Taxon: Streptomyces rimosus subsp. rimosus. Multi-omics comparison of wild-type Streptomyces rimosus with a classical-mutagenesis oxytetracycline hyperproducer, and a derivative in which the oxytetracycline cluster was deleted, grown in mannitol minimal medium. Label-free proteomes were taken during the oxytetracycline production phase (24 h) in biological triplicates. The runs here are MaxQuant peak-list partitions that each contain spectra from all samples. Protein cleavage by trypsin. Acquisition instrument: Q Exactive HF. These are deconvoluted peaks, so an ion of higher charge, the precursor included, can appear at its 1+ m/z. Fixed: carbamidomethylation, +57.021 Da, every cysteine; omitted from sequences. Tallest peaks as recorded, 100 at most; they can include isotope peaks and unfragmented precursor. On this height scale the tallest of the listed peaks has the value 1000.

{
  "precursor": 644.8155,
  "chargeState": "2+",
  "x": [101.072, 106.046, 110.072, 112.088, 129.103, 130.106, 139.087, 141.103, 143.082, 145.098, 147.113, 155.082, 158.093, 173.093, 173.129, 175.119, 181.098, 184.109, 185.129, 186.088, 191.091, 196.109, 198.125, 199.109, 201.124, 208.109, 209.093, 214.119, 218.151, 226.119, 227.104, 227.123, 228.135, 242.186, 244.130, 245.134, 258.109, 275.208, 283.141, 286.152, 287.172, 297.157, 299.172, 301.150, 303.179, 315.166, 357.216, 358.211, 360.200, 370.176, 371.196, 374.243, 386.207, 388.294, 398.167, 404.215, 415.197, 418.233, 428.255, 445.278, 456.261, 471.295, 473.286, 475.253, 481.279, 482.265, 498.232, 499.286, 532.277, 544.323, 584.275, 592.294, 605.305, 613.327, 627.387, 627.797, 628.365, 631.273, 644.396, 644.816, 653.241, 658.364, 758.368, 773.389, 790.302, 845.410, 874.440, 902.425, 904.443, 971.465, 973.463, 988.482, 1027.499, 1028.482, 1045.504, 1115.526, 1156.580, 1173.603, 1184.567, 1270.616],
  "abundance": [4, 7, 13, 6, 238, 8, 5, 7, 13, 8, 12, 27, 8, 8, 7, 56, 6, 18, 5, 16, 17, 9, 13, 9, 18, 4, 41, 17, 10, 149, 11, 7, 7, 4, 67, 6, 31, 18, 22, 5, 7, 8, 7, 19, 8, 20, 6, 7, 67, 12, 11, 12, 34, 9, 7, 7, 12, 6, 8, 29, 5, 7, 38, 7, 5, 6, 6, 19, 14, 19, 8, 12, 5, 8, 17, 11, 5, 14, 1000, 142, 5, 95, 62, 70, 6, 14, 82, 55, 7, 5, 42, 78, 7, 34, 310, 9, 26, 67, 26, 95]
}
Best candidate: DKGNTDNALGQR
Confidence in the match: 99%
Molecular formula: C50H85N19O21 | Precursor mass error: -0.2 ppm | Matched intensity: 40% | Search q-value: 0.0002 | Source protein: D,D-dipeptide-binding periplasmic protein DdpA (ddpA1, A0ABY3YYQ5) | Taxon: Streptomyces rimosus
Assigned peaks:
101.07: immonium Q
112.09: immonium R-NH3
158.09: y1-NH3
175.12: y1
185.13: internal AL
186.09: internal NA
226.12: b2-H2O
227.10: b2-NH3
227.12: b2-H2O isotope
244.13: b2
245.13: b2 isotope
283.14: b3-H2O
286.15: y2-NH3
299.17: internal NAL
301.15: b3
303.18: y2
360.20: y3
398.17: b4-NH3
415.20: b4
456.26: y4-NH3
473.29: y4
498.23: b5-H2O
544.32: y5
631.27: b6
644.82: prec++
658.36: y6
773.39: y7
874.44: y8
971.47: y9-NH3
988.48: y9
1027.50: y10-H2O
1028.48: y10-NH3
1045.50: y10
1156.58: y11-NH3
1173.60: y11